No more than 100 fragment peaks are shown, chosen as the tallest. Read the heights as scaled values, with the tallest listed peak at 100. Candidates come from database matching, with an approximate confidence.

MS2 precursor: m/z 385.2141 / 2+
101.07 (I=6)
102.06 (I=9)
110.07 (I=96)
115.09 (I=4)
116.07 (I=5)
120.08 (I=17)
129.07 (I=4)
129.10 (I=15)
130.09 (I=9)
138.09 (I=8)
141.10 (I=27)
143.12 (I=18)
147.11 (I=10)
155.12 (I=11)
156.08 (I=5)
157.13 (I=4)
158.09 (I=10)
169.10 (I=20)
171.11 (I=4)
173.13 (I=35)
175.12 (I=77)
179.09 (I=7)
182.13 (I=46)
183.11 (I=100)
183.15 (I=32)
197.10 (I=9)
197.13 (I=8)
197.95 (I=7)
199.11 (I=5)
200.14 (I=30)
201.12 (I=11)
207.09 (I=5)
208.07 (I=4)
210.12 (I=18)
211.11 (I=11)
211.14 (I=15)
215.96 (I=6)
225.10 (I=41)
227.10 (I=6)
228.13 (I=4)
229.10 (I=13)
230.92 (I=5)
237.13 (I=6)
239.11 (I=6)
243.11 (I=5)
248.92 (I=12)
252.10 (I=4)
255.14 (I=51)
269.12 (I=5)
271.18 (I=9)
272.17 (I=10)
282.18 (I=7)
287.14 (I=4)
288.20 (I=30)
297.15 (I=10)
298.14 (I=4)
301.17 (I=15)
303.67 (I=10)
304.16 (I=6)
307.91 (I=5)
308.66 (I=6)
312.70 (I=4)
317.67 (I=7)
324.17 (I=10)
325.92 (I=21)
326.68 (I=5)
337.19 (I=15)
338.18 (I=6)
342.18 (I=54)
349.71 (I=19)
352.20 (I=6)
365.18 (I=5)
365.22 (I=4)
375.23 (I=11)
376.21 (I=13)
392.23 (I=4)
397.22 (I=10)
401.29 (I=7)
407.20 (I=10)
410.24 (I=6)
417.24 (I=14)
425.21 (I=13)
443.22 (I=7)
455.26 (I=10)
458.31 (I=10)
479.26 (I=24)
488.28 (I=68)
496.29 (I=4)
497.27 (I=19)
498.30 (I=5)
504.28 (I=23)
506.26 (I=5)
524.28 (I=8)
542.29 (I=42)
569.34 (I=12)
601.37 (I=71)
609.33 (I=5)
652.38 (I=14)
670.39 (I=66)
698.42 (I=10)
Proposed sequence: QVSLSHV (0.99)
Modifications: none | Formula: C33H56N10O11 | Theoretical neutral mass: 768.4130 Da | Intensity explained: 26% | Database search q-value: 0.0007 | Protein's organism: Homo sapiens
Peak labels: 255.14 is y2 | 342.18 is y3 | 455.26 is y4 | 542.29 is y5 | 228.13 is b2 | 326.68 is b6++ | 237.13 is y2-H2O | 324.17 is y3-H2O | 524.28 is y5-H2O | 210.12 is b2-H2O | 211.11 is b2-NH3 | 297.15 is b3-H2O | 298.14 is b3-NH3 | 410.24 is b4-H2O | 497.27 is b5-H2O | 317.67 is b6-H2O++ | 101.07 is a1 | 200.14 is a2 | 376.21 is prec-H2O++ | 338.18 is int. LSH | 425.21 is int. SLSH | 110.07 is immonium H
Looks chimeric with: APLALER (2+), giving 169.10 is b2 | 175.12 is y1 | 282.18 is b3 | 417.24 is y3 | 488.28 is y4 | 601.37 is y5 | 698.42 is y6

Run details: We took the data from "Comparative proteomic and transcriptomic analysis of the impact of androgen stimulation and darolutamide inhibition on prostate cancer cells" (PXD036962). Species of origin: Homo sapiens. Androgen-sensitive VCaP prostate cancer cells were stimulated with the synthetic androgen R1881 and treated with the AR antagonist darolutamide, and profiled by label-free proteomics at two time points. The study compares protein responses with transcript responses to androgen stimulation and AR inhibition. Experimental condition: strain: VCaP; material: prostate cancer cell line. The proteins underwent trypsin digestion. Peptides were fragmented with HCD and the spectra were recorded on Q Exactive Plus.